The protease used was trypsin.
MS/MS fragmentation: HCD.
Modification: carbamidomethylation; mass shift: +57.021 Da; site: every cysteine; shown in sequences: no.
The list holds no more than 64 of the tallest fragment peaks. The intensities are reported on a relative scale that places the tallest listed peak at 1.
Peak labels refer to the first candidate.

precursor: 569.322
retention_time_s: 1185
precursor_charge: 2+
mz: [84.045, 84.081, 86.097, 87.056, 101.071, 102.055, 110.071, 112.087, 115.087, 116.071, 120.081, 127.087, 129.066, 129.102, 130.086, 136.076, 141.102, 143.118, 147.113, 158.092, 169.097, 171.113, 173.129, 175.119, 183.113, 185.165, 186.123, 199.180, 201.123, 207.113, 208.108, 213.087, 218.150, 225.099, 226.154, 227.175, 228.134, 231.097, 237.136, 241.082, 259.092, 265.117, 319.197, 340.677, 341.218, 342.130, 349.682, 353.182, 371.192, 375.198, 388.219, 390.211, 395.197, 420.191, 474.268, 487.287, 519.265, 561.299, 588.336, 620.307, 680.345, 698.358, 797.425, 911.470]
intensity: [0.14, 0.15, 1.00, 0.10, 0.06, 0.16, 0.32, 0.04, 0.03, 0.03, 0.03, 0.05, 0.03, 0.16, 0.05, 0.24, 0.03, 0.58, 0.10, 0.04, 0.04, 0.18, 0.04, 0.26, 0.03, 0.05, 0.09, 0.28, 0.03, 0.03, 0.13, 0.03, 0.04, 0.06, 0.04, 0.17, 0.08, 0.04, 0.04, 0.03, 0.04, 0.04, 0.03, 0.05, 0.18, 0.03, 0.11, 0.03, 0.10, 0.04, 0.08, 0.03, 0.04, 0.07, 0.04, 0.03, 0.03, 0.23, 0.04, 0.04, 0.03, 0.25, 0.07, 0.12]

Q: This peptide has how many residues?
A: It has 10 residues.

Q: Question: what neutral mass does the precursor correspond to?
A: Multiplying (m/z − 1.00728) by 2 gives a neutral mass of 1136.629 Da.

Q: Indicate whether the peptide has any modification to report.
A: Negative.

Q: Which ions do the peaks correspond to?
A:
m/z 175.119: y1 +R
m/z 375.198: y3 +AE
m/z 474.268: y4 +V
m/z 561.299: y5 +S
m/z 698.358: y6 +H
m/z 349.682: y6++
m/z 797.425: y7 +V
m/z 911.470: y8 +N
m/z 227.175: b2 +LL
m/z 341.218: b3 +N
m/z 158.092: y1-NH3
m/z 680.345: y6-H2O
m/z 340.677: y6-H2O++
m/z 390.211: y7-H2O++
m/z 199.180: a2
m/z 143.118: internal VA-CO
m/z 171.113: internal VA
m/z 225.099: internal HS
m/z 228.134: internal LN
m/z 237.136: internal VH
m/z 84.045: immonium E-H2O
m/z 86.097: immonium L/I
m/z 87.056: immonium N
m/z 102.055: immonium E
m/z 110.071: immonium H
m/z 112.087: immonium R-NH3

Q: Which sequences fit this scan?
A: LLNVHSVAER - 99%